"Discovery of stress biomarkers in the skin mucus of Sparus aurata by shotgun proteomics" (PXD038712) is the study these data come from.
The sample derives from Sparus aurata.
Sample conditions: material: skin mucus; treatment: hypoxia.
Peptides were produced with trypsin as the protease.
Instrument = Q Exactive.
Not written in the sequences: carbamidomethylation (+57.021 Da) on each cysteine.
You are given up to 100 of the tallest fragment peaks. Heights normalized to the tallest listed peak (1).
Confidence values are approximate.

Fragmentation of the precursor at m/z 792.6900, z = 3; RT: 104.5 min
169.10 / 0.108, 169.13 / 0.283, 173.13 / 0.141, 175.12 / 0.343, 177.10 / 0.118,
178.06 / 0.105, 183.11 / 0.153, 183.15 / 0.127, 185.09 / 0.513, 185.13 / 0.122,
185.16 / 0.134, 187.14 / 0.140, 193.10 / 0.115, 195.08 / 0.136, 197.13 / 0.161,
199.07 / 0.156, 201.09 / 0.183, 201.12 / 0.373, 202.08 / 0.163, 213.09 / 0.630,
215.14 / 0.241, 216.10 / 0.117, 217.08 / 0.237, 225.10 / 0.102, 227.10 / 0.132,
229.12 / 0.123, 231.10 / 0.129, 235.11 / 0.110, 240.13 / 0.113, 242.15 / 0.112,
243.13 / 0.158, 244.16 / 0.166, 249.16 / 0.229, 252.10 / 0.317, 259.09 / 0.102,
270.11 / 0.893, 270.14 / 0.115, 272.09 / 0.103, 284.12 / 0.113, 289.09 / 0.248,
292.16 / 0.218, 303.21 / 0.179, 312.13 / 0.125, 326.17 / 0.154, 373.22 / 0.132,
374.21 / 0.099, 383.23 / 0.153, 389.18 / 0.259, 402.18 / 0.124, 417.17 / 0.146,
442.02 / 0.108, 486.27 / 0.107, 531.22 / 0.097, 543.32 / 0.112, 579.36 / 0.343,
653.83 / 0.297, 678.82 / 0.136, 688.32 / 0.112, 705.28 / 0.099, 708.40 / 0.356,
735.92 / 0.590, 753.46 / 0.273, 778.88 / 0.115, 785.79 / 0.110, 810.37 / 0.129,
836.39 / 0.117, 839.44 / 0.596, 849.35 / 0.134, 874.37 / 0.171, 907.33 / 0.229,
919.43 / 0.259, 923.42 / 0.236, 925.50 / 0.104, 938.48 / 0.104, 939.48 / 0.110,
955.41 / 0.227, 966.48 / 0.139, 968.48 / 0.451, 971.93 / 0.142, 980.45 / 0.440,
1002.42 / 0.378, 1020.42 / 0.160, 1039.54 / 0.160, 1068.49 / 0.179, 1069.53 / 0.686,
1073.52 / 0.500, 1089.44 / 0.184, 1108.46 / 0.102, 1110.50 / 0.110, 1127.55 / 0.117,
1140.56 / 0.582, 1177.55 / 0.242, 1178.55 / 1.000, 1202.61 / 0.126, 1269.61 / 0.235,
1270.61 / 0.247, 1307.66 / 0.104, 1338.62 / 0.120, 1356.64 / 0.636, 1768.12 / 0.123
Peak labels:
y2+ +RK 303.21
y4+ +YL 579.36
y5+ +E 708.40
y6+ +M 839.44
y7+ +E 968.48
y8+ +T 1069.53
y9+ +A 1140.56
y10+ +E 1269.61
y11+ +S 1356.64
y11++ 678.82
y13++ +SL 778.88
y14++ +D 836.39
y16++ +SS 923.42
y17++ +N 980.45
b2+ +DP 213.09
b3+ +G 270.11
b4+ +F 417.17
b5+ +N 531.22
b7+ +SS 705.28
b9+ +DS 907.33
b10+ +L 1020.42
y11-H2O+ 1338.62
y17-NH3++ 971.93
b2-H2O+ 195.08
b3-H2O+ 252.10
b11-H2O+ 1089.44
a2+ 185.09
a4+ 389.18
int(SL-CO) 173.13
int(SL-H2O) 183.11
int(SE-H2O) 199.07
int(EA) 201.09
int(SL) 201.12
int(NS) 202.08
int(SE) 217.08
int(TE) 231.10
y10+ 13C 1270.61
Sequence: DPGFNSSDSLSEATEMEYLRK
P(correct): 0.99
Other possibilities: none
Modifications: none
Mass error: -4.4 ppm
Explained intensity: 49%
Bonds covered: 16 of 20
Source protein: Golgin A4 (GOLGA4, A0A671YR02)
Residues: 1979-1999
Stretches of unproven order: D1-P2, Y18-L19, R20-K21
Probably mixed in: GYYYNGDPLGLPTR/2 at m/z 793.39, with y1+ 175.12, y3+ 373.22, y5+ 543.32, y7+ 753.46, y9+ 925.50, y10+ 1039.54, y11+ 1202.61